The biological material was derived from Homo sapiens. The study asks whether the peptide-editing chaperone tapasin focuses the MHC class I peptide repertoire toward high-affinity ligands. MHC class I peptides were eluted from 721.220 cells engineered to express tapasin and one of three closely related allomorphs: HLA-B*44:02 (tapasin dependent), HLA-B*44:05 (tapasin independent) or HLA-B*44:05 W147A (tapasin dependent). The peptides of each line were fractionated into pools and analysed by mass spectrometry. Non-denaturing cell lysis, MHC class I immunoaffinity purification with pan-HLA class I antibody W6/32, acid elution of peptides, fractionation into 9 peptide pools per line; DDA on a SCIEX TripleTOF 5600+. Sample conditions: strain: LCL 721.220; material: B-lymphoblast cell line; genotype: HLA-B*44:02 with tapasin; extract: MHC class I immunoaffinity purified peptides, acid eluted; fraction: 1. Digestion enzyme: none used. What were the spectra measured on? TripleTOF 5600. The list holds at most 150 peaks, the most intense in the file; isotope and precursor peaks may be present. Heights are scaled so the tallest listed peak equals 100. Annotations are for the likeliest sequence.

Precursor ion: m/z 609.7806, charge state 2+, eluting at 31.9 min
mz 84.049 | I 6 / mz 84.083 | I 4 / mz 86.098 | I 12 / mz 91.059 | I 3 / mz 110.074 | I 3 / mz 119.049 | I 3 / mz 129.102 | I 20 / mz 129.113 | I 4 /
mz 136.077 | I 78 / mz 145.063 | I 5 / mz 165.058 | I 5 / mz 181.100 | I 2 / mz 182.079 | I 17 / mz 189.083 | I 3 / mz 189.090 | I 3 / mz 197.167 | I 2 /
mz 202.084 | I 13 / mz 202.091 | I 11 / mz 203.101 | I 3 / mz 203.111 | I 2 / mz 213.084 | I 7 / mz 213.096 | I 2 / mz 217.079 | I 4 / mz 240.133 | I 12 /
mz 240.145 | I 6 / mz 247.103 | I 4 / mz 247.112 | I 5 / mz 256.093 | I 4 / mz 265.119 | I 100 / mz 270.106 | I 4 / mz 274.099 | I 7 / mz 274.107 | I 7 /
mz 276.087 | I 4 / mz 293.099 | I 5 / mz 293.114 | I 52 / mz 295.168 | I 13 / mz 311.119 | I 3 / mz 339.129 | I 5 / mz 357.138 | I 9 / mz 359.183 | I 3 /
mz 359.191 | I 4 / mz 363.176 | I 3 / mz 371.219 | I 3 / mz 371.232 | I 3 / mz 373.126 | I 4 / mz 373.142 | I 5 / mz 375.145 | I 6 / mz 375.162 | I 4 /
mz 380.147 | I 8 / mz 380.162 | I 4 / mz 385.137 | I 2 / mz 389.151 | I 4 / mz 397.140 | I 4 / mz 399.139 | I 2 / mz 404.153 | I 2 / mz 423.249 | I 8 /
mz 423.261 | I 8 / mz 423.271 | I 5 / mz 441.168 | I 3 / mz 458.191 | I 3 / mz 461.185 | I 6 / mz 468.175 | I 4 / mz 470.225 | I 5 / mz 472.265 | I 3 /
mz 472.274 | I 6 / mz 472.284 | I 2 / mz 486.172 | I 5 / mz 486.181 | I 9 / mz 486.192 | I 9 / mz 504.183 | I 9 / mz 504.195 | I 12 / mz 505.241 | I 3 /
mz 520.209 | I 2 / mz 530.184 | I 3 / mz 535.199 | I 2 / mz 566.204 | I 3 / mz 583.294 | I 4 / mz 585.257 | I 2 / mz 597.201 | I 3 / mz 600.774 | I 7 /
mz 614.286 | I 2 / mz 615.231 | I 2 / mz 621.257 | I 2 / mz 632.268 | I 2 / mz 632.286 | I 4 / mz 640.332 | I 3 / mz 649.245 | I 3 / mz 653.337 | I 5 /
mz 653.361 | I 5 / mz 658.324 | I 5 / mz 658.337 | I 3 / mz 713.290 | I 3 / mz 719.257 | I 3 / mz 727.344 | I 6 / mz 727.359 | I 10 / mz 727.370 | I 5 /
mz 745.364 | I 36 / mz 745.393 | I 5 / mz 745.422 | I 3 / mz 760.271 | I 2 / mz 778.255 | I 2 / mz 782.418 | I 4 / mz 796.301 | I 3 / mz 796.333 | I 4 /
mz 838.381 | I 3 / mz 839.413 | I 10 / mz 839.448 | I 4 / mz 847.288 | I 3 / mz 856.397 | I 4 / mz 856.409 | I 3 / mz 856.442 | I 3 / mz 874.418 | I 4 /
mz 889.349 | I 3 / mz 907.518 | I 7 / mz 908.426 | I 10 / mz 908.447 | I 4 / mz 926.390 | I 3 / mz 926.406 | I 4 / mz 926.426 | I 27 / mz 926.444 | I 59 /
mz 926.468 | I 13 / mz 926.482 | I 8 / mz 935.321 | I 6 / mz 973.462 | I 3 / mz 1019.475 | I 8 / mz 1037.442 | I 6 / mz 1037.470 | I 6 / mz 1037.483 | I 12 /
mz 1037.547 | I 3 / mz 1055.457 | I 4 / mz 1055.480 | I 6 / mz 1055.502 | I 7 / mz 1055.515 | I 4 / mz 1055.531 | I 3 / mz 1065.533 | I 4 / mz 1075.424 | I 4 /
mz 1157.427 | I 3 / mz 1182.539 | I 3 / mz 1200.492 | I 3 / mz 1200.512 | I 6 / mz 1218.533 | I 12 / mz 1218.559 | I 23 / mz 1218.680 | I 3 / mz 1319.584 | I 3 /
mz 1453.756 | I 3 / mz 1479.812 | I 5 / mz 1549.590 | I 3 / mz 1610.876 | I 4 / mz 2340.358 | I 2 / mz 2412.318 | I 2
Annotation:
y1 +Y 182.079
y2 +L 295.168
y3 +K 423.261
y5 +TE 653.361
y7 +GE 839.413
y8 +S 926.444
y9 +E 1055.480
b2 +YE 293.114
b3 +S 380.147
b5 +GE 566.204
b7 +TE 796.301
b9 +KL 1037.483
y8-H2O 908.426
b6-H2O 649.245
b9-H2O 1019.475
a2 265.119
p-H2O++ 600.774
p 1218.559
int(TEK) 359.191
int(EKL) 371.232
int(TEKL) 472.274
Imm-L/I 86.098
Imm-Y 136.077
Candidate: YESGETEKLY - almost certain
PTMs: none; Elemental formula: C54H79N11O21; Precursor mass error: +1.2 ppm; Share of listed intensity explained: 42%; Bond coverage: 7 of 9; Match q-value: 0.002; Source protein: Regulator of microtubule dynamics protein 1 (RMDN1, Q96DB5); Protein positions: 94-103; Species: Homo sapiens